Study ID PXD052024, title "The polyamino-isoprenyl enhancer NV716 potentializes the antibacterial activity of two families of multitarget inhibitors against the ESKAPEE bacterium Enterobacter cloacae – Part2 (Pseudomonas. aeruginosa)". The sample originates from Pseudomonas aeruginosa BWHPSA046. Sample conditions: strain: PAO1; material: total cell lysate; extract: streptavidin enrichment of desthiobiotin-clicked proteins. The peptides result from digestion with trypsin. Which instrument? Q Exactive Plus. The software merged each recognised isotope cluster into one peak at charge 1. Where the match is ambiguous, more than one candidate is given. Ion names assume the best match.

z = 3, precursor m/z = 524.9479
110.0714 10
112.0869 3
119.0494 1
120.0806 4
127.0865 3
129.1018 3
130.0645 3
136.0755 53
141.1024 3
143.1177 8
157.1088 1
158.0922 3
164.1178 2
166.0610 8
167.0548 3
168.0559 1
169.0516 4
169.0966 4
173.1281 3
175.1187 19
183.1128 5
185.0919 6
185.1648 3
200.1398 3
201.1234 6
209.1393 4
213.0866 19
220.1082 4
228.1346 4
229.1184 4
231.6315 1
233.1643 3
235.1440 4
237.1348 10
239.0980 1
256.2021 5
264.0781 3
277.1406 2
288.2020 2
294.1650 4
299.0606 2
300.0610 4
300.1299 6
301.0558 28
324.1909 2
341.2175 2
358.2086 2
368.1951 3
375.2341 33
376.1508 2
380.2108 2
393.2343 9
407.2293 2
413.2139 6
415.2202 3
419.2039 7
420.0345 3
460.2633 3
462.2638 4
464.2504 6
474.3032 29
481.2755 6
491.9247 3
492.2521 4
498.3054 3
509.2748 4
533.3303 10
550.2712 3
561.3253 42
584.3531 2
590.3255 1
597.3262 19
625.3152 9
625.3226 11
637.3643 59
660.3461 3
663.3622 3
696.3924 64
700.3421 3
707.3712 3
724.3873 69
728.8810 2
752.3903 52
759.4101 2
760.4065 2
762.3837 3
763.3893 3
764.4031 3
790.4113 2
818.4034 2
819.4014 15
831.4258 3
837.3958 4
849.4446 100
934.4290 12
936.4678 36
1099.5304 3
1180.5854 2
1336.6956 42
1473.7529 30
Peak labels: y7 (849.4446), b6 (724.3873), a6 (696.3924), y5 (637.3643), imm(Y) (136.0755), y6 (752.3903), b5 (561.3253), y11 (1336.6956), b8 (936.4678), y3 (375.2341), y12 (1473.7529), y4 (474.3032), y1 (175.1187), internal PD (213.0866), b2 (237.1348), a5 (533.3303), imm(H) (110.0714), b3 (393.2343), internal PD-CO (185.0919), internal SI (201.1234), internal SI-H2O (183.1128), a2 (209.1393), internal PA (169.0966), internal HR (294.1650), y12^3 (491.9247), internal PA-CO (141.1024), y1-NH3 (158.0922), b9^2 (550.2712), y11-NH3^2 (660.3461), y7-H2O (831.4258), b9 (1099.5304), internal SI-CO (173.1281), imm(R-NH3) (112.0869), y10 (1180.5854), internal YPD (376.1508), y2 (288.2020), y3-NH3 (358.2086), y1-H2O (157.1088)
Best hit: VHRPAYPDYVSIR
Confidence: confident, 99%
PTMs: none
Formula: C72H109N21O19
Source protein: NAD-specific glutamate dehydrogenase (gdhB, Q9HZE0)
Protein's organism: Pseudomonas aeruginosa
Precursor neutral mass: 1571.822 Da